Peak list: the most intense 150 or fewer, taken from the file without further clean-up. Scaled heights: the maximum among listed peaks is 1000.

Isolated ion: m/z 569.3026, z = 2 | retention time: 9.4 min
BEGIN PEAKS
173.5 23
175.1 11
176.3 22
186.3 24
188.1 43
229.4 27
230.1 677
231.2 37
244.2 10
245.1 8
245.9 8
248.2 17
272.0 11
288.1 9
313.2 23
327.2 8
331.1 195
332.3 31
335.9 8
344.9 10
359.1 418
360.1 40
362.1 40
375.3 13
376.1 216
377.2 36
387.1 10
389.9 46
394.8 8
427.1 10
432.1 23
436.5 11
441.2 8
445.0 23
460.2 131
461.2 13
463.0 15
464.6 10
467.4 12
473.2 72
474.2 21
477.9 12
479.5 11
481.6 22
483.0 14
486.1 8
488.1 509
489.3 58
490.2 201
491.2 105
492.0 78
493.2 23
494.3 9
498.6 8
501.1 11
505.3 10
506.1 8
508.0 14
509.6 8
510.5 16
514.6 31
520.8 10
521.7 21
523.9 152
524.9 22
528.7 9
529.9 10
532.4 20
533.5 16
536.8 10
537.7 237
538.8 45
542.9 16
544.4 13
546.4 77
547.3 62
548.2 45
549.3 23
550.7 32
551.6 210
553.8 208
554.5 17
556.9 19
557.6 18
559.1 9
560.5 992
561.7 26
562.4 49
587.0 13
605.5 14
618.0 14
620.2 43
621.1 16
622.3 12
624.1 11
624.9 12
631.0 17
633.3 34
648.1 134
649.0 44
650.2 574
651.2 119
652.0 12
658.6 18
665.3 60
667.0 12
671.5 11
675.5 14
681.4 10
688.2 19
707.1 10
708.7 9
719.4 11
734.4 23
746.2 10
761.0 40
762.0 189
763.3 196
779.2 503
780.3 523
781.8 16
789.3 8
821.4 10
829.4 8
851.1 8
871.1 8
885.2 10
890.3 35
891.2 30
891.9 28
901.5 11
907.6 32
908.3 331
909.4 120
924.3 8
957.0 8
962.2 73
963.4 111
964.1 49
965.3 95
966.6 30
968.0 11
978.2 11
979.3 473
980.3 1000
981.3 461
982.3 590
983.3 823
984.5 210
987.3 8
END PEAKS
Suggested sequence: [+229.1629]-M[+15.9949]LEC[+57.0215]IAR
Match confidence: tentative
Close rivals: [+229.1629]-M[+15.9949]LC[+57.0215]EIAR (doubtful)
The order of two neighbouring residues is in doubt.
Identified fragments (top candidate):
359.1	y3
360.1	y3 isotope
490.2	b2
560.5	prec-H2O++
648.1	y5
649.0	y5 isotope
779.2	b4
963.4	b6

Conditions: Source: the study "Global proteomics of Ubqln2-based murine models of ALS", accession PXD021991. Species in the dataset: Homo sapiens and Mus musculus. Sample details: material: hippocampus; tmt channels: Ubqln2 knockout and wild type littermates mixed; method: TMT10-plex SPS-MS3, Orbitrap Fusion; fraction: 6. Proteins were cut into peptides with trypsin. Fragmentation method: CID. Expect fragment mass errors of up to 0.5 m/z.